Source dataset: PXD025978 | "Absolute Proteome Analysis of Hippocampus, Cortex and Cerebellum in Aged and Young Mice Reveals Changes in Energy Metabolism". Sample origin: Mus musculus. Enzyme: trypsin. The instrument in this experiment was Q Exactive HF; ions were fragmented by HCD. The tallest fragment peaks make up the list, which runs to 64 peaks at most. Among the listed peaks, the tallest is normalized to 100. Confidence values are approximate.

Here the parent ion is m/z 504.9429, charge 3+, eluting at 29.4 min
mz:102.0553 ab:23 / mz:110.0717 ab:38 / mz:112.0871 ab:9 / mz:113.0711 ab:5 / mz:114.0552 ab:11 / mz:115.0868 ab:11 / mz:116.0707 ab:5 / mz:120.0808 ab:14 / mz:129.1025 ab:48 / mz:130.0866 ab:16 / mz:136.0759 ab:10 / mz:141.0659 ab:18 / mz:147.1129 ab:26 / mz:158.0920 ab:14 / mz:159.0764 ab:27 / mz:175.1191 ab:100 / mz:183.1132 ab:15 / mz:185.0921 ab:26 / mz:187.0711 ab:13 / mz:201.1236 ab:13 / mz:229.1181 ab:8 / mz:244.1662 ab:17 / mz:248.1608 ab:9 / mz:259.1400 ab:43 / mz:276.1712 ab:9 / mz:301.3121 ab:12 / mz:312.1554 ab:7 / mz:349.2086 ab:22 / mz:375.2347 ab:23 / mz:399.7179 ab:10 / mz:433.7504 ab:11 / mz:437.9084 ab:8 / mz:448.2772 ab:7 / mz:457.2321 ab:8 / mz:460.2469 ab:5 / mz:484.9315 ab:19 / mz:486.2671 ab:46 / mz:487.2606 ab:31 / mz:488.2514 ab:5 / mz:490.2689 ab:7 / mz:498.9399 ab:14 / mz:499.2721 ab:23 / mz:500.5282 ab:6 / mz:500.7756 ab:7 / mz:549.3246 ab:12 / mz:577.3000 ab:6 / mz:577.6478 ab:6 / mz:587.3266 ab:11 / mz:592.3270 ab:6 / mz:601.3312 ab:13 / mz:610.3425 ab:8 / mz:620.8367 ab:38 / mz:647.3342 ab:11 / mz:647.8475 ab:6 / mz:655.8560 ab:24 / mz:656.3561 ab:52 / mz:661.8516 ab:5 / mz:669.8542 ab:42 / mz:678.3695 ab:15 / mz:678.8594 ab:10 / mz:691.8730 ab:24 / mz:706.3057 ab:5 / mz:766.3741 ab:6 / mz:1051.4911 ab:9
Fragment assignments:
- immonium H, 110.0717
- immonium R-NH3, 112.0871
- b1+, 114.0552
- immonium Y, 136.0759
- y1-NH3+, 158.0920
- y1+, 175.1191
- b2+, 185.0921
- b9++, 433.7504
- y3-H2O+, 457.2321
- precursor-H2O+++, 498.9399
- precursor-NH3+++, 499.2721
- b12-H2O++, 592.3270
- b12++, 601.3312
- y11-NH3++, 620.8367
- y5+, 647.3342
- y12-H2O++, 655.8560
- y12-NH3++, 656.3561
- b13++, 669.8542
- y13-NH3++, 691.8730
Hits:
- (+42.01)-AAAGARGLRATYHR (90%)
Modifications: acetylation on the N-terminus; Formula: C64H105N25O18; Monoisotopic mass: 1511.8069 Da; Error: -0.0 ppm; Intensity explained: 43%; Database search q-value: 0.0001; Protein's organism: Mus musculus; Measured neutral mass: 1511.807 Da; Order not shown by the fragments: A3-R9, A10-Y12
Apparently also in the isolation window: GEFKDEEETVTTK, 3+, precursor 504.91. Ions: y1+ 147.1129, b2+ 187.0711, y2+ 248.1608, y3+ 349.2086, y4+ 448.2772, y5+ 549.3246, y6+ 678.3695, b6+ 706.3057